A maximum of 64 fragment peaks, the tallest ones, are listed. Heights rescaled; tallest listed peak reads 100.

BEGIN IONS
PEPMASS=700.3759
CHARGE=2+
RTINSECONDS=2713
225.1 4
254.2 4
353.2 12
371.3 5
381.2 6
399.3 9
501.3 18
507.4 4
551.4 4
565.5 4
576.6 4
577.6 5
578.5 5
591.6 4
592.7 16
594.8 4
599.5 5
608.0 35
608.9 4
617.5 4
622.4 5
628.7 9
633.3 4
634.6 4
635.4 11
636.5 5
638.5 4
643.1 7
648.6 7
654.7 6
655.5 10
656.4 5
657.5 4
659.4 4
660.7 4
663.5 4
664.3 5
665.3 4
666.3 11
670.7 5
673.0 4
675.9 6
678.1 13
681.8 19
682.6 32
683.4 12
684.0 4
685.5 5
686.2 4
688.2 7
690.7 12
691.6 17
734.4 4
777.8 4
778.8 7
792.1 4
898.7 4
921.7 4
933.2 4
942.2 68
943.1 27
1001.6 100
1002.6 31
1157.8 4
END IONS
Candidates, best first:
#1 ELGVPAVVGTGDGTK, probability 0.90
Molecular formula: C60H102N16O22
Calculated monoisotopic mass: 1398.7355 Da
Precursor mass error: +1.3 ppm
Cleavages seen: 5 of 14
From protein: Phosphoenolpyruvate synthase (ppsA, A0A558G8R4)
Taxon: Haloferax volcanii
Residues the ladder does not order: E1-L2, G3-V4, P5-V7, T10-K15
Annotated peaks:
578.5: y6
635.4: y7 +G
734.4: y8 +V
1001.6: y11 +PAV
501.3: y11^2
1157.8: y13 +GV
399.3: b4
666.3: b7 +PAV
225.1: b2-H2O
381.2: b4-H2O
371.3: a4
691.6: prec-H2O^2
636.5: y7 iso1
1002.6: y11 iso1

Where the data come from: Organism: Haloferax volcanii. The sample: strain: H66; genotype: wild type; material: cells; extract: cytosolic fraction; medium: Hv-Ca medium with uracil; time: exponential phase (OD650 0.6-0.74). Protease for the digest: trypsin. Fragmentation by CID; spectra measured on LTQ Orbitrap Velos. Expect fragment mass errors of up to 0.5 m/z.